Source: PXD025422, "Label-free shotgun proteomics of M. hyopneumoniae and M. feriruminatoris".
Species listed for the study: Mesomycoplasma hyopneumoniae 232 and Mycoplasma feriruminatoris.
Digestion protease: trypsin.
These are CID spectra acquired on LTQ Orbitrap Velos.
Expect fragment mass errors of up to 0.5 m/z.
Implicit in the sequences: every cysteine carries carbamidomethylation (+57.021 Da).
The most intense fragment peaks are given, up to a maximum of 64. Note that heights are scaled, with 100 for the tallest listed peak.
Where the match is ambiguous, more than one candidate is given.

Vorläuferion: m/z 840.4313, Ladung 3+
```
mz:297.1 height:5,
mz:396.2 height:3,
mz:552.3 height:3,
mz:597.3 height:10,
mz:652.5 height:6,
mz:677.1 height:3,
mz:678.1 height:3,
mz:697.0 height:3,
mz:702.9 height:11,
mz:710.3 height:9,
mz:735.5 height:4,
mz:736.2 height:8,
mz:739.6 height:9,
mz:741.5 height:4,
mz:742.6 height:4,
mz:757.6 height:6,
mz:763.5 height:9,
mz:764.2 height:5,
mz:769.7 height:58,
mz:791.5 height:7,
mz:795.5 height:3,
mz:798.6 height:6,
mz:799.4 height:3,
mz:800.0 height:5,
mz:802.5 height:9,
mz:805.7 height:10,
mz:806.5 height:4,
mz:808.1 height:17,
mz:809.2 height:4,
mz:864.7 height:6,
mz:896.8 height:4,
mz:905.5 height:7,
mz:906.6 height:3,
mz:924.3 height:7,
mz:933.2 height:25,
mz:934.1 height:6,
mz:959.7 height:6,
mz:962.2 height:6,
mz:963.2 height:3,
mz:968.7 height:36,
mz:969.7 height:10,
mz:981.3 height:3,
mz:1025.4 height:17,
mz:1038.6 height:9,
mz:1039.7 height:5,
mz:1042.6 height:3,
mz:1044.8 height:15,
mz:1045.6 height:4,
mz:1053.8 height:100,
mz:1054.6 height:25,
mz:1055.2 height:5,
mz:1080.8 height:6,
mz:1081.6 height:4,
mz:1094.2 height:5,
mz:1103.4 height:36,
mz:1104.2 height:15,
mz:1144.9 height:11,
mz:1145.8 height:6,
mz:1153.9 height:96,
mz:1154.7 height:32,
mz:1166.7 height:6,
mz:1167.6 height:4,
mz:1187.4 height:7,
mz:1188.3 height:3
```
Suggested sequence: NVTVGIAHIHSSHQNTIISFTDK (prob. 90%)
Modifications: none
Calculated monoisotopic mass: 2518.2928 Da
Precursor mass error: -8.2 ppm
Share of listed intensity explained: 66%
Backbone bonds with an ion: 15 of 22
Source protein: Small ribosomal subunit protein uS11 (rpsK, Q601J0)
Species: Mesomycoplasma hyopneumoniae
Interpreted peaks:
mz,ion
297.1,b3-H2O+
597.3,y5+
652.5,y11++
702.9,y19+++
710.3,y6+
736.2,y20+++
739.6,y13++
741.5,b14++
769.7,y21+++
798.6,b15++
802.5,y22+++
808.1,y14++
864.7,y15++
933.2,y16++
962.2,b18++
968.7,y17++
1025.4,y18++ or b10-NH3+
1038.6,y9+
1039.7,y9+ 13C
1042.6,b10+
1053.8,y19++
1103.4,y20++
1144.9,y21-H2O++
1153.9,y21++
1166.7,y10+
1167.6,y10+ 13C